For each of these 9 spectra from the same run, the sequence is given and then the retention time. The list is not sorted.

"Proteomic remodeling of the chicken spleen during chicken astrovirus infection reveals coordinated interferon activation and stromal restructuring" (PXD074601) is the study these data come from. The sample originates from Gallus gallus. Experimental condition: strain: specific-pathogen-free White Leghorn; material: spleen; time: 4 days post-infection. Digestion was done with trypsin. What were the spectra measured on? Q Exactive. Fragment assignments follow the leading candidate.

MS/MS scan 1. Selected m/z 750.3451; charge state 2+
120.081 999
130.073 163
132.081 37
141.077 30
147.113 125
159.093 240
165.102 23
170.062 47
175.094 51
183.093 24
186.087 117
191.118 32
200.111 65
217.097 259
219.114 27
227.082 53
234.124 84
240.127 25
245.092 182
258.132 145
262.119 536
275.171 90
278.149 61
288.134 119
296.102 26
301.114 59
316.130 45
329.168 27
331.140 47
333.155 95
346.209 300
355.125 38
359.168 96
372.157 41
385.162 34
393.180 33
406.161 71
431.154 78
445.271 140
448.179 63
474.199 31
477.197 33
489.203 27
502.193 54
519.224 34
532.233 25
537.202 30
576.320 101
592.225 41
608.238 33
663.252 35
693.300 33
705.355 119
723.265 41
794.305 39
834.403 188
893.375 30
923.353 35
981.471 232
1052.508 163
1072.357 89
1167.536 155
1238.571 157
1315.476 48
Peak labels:
147.11 → y1+ +K
275.17 → y2+ +Q
346.21 → y3+ +A
576.32 → y5+ +MV
705.36 → y6+ +E
834.40 → y7+ +E
981.47 → y8+ +F
1052.51 → y9+ +A
1167.54 → y10+ +D
1238.57 → y11+ +A
262.12 → b2+ +FN
333.16 → b3+ +A
448.18 → b4+ +D
519.22 → b5+ +A
245.09 → b2-NH3+
316.13 → b3-NH3+
431.15 → b4-NH3+
502.19 → b5-NH3+
234.12 → a2+
186.09 → int NA
191.12 → int AF-CO
219.11 → int AF
301.11 → int NAD
406.16 → int FEE
477.20 → int AFEE
489.20 → int EEMV
537.20 → int FEEM
120.08 → imm. F
Proposed peptide: FNADAFEEMVAQK
Match confidence: confident
Competing matches: none
Likely co-fragmented peptide: WGSVC[Methylthio]DDNWDMK [z=2] - b3+ 331.14, y3+ 393.18, y5+ 693.30, y7+ 923.35, y8+ 1072.36, y11+ 1315.48
tR = 116.0 min

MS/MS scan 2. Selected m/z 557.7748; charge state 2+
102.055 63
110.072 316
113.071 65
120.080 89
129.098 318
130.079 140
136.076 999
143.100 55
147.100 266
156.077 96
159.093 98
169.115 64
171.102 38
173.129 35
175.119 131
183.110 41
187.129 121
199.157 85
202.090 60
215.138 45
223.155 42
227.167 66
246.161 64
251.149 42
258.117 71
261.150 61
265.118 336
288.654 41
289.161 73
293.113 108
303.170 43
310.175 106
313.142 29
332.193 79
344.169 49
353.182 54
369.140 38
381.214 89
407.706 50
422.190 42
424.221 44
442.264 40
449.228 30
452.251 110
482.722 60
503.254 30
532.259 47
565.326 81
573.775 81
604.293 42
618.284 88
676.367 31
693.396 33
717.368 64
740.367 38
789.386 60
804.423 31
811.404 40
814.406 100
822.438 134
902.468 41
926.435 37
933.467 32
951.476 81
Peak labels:
310.18 → y2+ +YK
381.21 → y3+ +A
452.25 → y4+ +A
565.33 → y5+ +L
693.40 → y6+ +Q
822.44 → y7+ +E
951.48 → y8+ +E
293.11 → b2+ +YE
676.37 → y6-NH3+
804.42 → y7-H2O+
933.47 → y8-H2O+
265.12 → a2+
102.06 → imm. E
136.08 → imm. Y
Proposed peptide: YEEQLAAYK
Match confidence: confident
Competing matches: none
tR = 48.7 min

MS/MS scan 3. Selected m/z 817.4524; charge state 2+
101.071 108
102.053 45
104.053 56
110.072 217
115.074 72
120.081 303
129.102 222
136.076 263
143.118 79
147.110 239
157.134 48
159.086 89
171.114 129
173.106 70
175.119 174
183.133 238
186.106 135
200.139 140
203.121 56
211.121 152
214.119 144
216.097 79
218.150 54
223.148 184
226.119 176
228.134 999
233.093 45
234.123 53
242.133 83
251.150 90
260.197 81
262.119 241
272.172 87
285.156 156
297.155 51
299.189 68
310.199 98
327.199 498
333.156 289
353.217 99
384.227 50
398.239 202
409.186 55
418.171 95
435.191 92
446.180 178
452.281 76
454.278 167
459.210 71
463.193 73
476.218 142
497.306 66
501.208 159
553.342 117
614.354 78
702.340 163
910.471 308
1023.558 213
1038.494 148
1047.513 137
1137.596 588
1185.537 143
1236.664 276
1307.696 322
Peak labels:
260.20 → y2+ +LK
454.28 → y4+ +GH
553.34 → y5+ +V
910.47 → y8+ +NQD
1023.56 → y9+ +L
1137.60 → y10+ +N
1236.66 → y11+ +V
1307.70 → y12+ +A
228.13 → b2+ +LN
327.20 → b3+ +V
398.24 → b4+ +A
497.31 → b5+ +V
129.10 → y1-H2O+
200.14 → a2+
143.12 → int VA-CO
171.11 → int VA
214.12 → int NV
251.15 → int HL
285.16 → int NVA
101.07 → imm. Q
110.07 → imm. H
Proposed peptide: LNVAVNLNQDVGHLK
Match confidence: confident
Competing matches: none
tR = 87.5 min

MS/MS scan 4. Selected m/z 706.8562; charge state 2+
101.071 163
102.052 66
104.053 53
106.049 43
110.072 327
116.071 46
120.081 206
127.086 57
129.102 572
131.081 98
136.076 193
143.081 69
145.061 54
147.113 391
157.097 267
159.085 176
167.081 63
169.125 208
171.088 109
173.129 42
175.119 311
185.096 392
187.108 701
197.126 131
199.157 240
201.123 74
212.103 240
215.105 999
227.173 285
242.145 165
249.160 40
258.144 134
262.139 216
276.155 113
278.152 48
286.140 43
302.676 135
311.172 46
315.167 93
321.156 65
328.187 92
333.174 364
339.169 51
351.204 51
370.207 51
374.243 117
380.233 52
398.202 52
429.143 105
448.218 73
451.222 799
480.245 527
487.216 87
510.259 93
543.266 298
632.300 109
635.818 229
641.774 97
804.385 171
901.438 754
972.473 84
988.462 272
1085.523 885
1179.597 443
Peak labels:
147.11 → y1+ +K
262.14 → y2+ +D
632.30 → y5+ +QQN
804.39 → y7+ +TA
901.44 → y8+ +P
451.22 → y8++
988.46 → y9+ +S
1085.52 → y10+ +P
543.27 → y10++
215.11 → b2+ +DV
328.19 → b3+ +L
129.10 → y1-H2O+
487.22 → y4-NH3+
187.11 → a2+
286.14 → int SPT
398.20 → int PTAQ
101.07 → imm. Q
Proposed peptide: DVLPSPTAQQNDK
Match confidence: confident
Competing matches: none
tR = 48.6 min

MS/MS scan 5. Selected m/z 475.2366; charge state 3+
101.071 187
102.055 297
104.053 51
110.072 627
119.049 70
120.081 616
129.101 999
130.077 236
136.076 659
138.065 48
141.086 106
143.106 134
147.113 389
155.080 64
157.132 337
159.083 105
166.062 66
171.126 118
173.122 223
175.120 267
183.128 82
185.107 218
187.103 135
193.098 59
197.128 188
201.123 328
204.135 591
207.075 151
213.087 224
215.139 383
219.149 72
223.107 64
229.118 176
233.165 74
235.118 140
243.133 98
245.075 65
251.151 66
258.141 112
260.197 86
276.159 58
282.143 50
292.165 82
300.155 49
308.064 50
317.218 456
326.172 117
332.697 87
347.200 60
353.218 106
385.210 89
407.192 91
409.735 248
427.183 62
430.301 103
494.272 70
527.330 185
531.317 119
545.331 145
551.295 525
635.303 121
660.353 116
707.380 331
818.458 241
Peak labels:
147.11 → y1+ +K
204.14 → y2+ +G
317.22 → y3+ +L
430.30 → y4+ +I
545.33 → y5+ +D
660.35 → y6+ +D
292.17 → b2+ +YK
407.19 → b3+ +D
635.30 → b5+ +LD
129.10 → y1-H2O+
102.06 → imm. E
136.08 → imm. Y
Proposed peptide: YKDLDEDDILGK
Match confidence: confident
Competing matches: none
tR = 70.7 min

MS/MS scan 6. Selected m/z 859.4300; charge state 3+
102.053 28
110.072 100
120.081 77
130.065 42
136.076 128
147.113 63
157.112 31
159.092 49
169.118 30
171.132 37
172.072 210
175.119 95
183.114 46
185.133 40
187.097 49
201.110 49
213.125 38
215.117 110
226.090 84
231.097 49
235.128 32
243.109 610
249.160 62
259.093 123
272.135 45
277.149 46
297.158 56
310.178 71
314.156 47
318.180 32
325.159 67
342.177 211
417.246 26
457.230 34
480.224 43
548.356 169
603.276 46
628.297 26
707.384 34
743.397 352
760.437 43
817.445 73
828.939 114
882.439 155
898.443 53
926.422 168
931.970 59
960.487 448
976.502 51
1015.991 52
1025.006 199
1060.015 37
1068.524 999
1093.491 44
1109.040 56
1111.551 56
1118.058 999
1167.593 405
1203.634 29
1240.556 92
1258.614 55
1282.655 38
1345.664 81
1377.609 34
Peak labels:
175.12 → y1+ +R
548.36 → y4+ +LLF
760.44 → y6+ +PD
743.40 → y12++
882.44 → y14++ +YD
931.97 → y15++ +V
960.49 → y16++ +G
1025.01 → y17++ +E
1068.52 → y18++ +S
1118.06 → y19++ +V
1167.59 → y20++ +V
172.07 → b2+ +NG
243.11 → b3+ +A
342.18 → b4+ +V
1282.66 → y10-NH3+
1060.02 → y18-NH3++
215.12 → a3+
120.08 → imm. F
136.08 → imm. Y
Proposed peptide: NGAVVSEGVYDSVYYGRPDLLFR
Match confidence: confident
Competing matches: none
tR = 133.9 min

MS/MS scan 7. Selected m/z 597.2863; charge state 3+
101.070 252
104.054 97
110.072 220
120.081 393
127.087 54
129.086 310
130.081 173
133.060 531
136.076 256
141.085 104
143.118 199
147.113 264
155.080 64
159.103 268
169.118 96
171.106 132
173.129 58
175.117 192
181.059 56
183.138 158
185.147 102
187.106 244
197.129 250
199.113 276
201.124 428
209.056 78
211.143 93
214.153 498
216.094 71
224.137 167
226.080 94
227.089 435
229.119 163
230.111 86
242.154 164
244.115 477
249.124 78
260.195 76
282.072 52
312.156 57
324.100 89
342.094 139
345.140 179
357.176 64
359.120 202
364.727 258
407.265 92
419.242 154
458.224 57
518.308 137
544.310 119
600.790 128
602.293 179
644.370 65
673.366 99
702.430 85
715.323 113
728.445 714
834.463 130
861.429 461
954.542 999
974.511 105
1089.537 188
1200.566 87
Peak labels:
147.11 → y1+ +K
260.20 → y2+ +I
407.27 → y3+ +F
673.37 → y5+ +EH
861.43 → y7+ +GM
974.51 → y8+ +I
1089.54 → y9+ +D
359.12 → b3+ +DQD
1200.57 → y10-NH3+
600.79 → y10-NH3++
226.08 → b2-H2O+
342.09 → b3-NH3+
345.14 → int TQD
357.18 → int QDL
458.22 → int QDLT
101.07 → imm. Q
104.05 → imm. M
110.07 → imm. H
120.08 → imm. F
Proposed peptide: DQDLTQDIGMEHFIK
Match confidence: confident
Competing matches: none
tR = 108.8 min

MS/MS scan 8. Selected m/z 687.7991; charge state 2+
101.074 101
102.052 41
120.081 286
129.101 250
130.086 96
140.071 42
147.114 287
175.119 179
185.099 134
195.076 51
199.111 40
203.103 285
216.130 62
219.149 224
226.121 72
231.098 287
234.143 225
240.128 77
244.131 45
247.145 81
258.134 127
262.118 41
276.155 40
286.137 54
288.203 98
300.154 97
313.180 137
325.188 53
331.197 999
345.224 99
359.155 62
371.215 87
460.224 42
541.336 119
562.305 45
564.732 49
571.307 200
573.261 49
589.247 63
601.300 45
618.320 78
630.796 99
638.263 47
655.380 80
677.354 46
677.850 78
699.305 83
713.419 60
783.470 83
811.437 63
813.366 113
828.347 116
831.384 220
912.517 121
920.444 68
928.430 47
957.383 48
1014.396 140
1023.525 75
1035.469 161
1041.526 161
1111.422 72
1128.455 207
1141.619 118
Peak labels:
175.12 → y1+ +R
699.31 → y5+
828.35 → y6+ +E
957.38 → y7+ +E
1014.40 → y8+ +G
1128.46 → y9+ +N
564.73 → y9++
638.26 → y10++ +F
247.15 → b2+ +VF
1111.42 → y9-NH3+
219.15 → a2+
120.08 → imm. F
Proposed peptide: VFNGEEEEEHR
Match confidence: confident
Competing matches: none
tR = 26.9 min

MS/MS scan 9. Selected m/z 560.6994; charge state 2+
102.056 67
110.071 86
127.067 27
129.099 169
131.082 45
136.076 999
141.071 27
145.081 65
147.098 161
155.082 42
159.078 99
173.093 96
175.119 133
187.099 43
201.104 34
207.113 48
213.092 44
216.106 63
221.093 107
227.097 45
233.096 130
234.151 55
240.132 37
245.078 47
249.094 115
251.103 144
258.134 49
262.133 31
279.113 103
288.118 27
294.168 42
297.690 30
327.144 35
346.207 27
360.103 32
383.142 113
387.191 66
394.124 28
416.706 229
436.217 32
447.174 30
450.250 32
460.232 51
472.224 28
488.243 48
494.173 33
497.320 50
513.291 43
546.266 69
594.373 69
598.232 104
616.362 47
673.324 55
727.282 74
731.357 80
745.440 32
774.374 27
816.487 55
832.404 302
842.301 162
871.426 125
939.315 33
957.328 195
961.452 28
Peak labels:
383.14 → y3+ +C[Methylthio]SK
598.23 → y5+ +SQ
727.28 → y6+ +E
842.30 → y7+ +D
957.33 → y8+ +D
394.12 → b3+ +YDD
494.17 → y4-NH3+
939.32 → y8-H2O+
251.10 → a2+
360.10 → int DDE
102.06 → imm. E
136.08 → imm. Y
Proposed peptide: YDDESQC[Methylthio]SK
Match confidence: confident
Competing matches: none
tR = 26.6 min